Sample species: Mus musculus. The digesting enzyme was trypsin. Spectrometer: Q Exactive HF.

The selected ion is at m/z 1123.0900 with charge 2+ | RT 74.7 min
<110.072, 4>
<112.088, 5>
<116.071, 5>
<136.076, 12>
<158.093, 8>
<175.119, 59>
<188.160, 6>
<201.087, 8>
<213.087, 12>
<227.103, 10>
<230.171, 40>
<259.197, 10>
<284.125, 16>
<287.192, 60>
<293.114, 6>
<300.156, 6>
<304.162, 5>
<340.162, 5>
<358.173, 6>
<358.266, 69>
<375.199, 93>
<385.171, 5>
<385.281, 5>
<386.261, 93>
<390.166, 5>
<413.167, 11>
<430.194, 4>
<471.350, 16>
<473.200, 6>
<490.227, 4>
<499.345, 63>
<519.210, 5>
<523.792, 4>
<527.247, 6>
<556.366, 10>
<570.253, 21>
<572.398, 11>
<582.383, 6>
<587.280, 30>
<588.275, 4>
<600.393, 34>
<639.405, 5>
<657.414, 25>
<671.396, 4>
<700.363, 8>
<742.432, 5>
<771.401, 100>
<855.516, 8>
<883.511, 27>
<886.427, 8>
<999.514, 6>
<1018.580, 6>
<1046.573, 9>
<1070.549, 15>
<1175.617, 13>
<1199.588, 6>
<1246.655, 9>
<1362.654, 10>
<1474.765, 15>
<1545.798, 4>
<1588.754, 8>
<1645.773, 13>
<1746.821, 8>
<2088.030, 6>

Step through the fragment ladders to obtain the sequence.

Precursor record: m/z 1123.0900 | charge 2+ | neutral mass 2244.165 Da.

y ladder, read from the C-terminal end, beginning with water plus a proton (19.018):
y1 175.119: +156.101 = R
y2 304.162: +129.043 = E
y3 375.199: +71.037 = A
y4 490.227: +115.028 = D
y5 587.280: +97.053 = P
y6 700.363: +113.083 = L/I
y7 771.401: +71.038 = A
y8 886.427: +115.026 = D
y9 999.514: +113.087 = L/I
y10 1070.549: +71.035 = A
y11 1199.588: +129.039 = E
y12 1362.654: +163.066 = Y
y14 1588.754: +226.100 = maybe E + P; order not shown
y15 1645.773: +57.019 = G
y16 1746.821: +101.048 = T
Taking the last y ion from MH+ leaves 498.35 = maybe L/I + R, after taking off the terminal +229.16; order not shown

Start at 1.007 (a proton) and follow the b series from the N-terminus:
b1 287.192: +286.185 = G with the terminal +229.16
b2 386.261: +99.069 = V
b3 499.345: +113.084 = L/I
b4 600.393: +101.048 = T
b5 657.414: +57.021 = G
b7 883.511: +226.097 = maybe E + P; order not shown
b8 1046.573: +163.062 = Y
b9 1175.617: +129.044 = E
b10 1246.655: +71.038 = A
b12 1474.765: +228.110 = maybe D + L/I, or E + V, or M + P; order not shown
b13 1545.798: +71.033 = A

These steps get as far as [TMT6plex]-GVLTG[226.097]YEALDALPDAER, leaving the gaps open. Leu and Ile weigh the same, so both are written L.

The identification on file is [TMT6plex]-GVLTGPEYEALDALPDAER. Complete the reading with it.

PE weighs 226.095, for the gap of 226.097.
Peptide mass: 2244.148 Da (calculated).

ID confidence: secure
Labelled peaks:
- y(7), 771.401
- y(3), 375.199
- b(2), 386.261
- a(2), 358.266
- b(3), 499.345
- b(1), 287.192
- y(1), 175.119
- cleaved tag, 230.171
- b(4), 600.393
- y(5), 587.280
- b(7), 883.511
- b(5), 657.414
- y(5)-NH3, 570.253
- internal GPE, 284.125
- a(3), 471.350
- y(10), 1070.549
- b(12), 1474.765
- b(9), 1175.617
- y(15), 1645.773
- internal PD, 213.087
- imm Y, 136.076
- a(4), 572.398
- internal PDAE, 413.167
- internal PE, 227.103
- y(12), 1362.654
- a(1), 259.197
- b(8), 1046.573
- b(10), 1246.655
- y(14), 1588.754
- y(8), 886.427
- y(1)-NH3, 158.093
- y(16), 1746.821
- y(6), 700.363
- internal EA, 201.087
- a(7), 855.516
- b(4)-H2O, 582.383
- internal EY, 293.114
- y(4)-NH3, 473.200
- y(9), 999.514
- a(8), 1018.580
- y(11), 1199.588
- y(3)-NH3, 358.173
- internal ALD, 300.156
- b(5)-H2O, 639.405
- internal TGPE, 385.171
- imm R-NH3, 112.088
- y(2), 304.162
- internal PEY, 390.166
- internal PEYE, 519.210
- y(4), 490.227
- b(13), 1545.798